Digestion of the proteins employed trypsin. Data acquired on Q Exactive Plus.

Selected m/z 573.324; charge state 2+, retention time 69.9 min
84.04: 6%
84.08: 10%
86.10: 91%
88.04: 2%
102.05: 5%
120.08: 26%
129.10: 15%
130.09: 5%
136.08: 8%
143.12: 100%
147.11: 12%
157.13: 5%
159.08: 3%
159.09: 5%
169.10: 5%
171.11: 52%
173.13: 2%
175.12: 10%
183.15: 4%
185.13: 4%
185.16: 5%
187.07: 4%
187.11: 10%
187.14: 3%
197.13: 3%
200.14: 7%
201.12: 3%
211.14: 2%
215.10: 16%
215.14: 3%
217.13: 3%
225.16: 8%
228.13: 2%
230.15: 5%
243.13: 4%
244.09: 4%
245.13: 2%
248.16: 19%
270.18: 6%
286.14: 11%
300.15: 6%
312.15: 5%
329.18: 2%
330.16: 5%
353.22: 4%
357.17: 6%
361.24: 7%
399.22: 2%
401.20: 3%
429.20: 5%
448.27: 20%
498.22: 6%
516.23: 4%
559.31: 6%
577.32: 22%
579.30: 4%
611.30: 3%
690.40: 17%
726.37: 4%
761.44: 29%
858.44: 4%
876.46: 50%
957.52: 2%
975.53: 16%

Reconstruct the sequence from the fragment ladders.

A neutral mass of 1144.633 Da follows from the precursor at m/z 573.324 with charge 2+.

Series: y; read from: C-terminus; start: water plus a proton (19.018):
y1 147.11: +128.09 = K
y2 248.16: +101.05 = T
y3 361.24: +113.08 = L/I
y4 448.27: +87.03 = S
y5 577.32: +129.05 = E
y6 690.40: +113.08 = L/I
y7 761.44: +71.04 = A
y8 876.46: +115.02 = D
y9 975.53: +99.07 = V
What is left from the last y ion to MH+: 170.11 = possibly A + V, or G + L/I (order not shown)

Stepping through the b ions from the N-terminus, beginning from a proton (1.007):
b2 171.11: +170.10 = possibly A + V, or G + L/I (order not shown)
b3 270.18: +99.07 = V

Partial sequence: <170.10>VDALESLTK. Any L could be I.

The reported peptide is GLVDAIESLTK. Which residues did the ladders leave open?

GL weighs 170.106, for the gap of 170.10.
Its calculated mass is 1144.634 Da, and the precursor gives 1144.633.

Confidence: near certain, 99%
Identified fragments:
147.11  y1+
248.16  y2+
361.24  y3+
448.27  y4+
577.32  y5+
690.40  y6+
761.44  y7+
876.46  y8+
975.53  y9+
171.11  b2+
270.18  b3+
129.10  y1-H2O+
130.09  y1-NH3+
230.15  y2-H2O+
559.31  y5-H2O+
957.52  y9-H2O+
143.12  a2+
157.13  AI-CO internal
159.08  DA-CO internal
173.13  SL-CO internal
185.13  AI internal
187.07  DA internal
187.11  VD-CO internal
187.14  LT-CO internal
197.13  LT-H2O internal
201.12  SL internal
215.10  VD internal
215.14  LT internal
243.13  IE internal
286.14  VDA internal
300.15  DAI internal
312.15  IES-H2O internal
330.16  IES internal
399.22  LVDA internal
401.20  AIES internal
429.20  DAIE internal
84.04  imm E-H2O
84.08  imm K-NH3
86.10  imm L/I
88.04  imm D
102.05  imm E